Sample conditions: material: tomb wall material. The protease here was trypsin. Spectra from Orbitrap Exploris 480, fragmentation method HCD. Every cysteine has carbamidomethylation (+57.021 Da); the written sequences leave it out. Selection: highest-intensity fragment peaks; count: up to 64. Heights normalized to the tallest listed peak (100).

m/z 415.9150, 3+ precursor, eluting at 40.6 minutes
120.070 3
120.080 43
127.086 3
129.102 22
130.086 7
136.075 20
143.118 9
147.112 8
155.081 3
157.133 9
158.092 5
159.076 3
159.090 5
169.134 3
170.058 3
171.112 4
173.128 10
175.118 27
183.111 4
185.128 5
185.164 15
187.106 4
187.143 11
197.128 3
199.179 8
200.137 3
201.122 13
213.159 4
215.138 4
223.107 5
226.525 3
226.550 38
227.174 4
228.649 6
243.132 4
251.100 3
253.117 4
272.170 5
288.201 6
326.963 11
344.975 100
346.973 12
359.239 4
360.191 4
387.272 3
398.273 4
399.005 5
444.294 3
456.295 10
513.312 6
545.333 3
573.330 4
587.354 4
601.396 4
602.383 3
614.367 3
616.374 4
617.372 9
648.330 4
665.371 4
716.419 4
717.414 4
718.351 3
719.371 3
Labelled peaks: 175.118 y1+, 288.201 y2+, 359.239 y3+, 456.295 y4+, 228.649 y4++, 513.312 y5+, 614.367 y6+, 398.273 b4+, 158.092 y1-NH3+, 120.080 immonium F
Possible identities:
- KLGVFSTGPAIR | 0.99
Monoisotopic mass: 1244.7241 Da
Backbone bonds with an ion: 7 of 11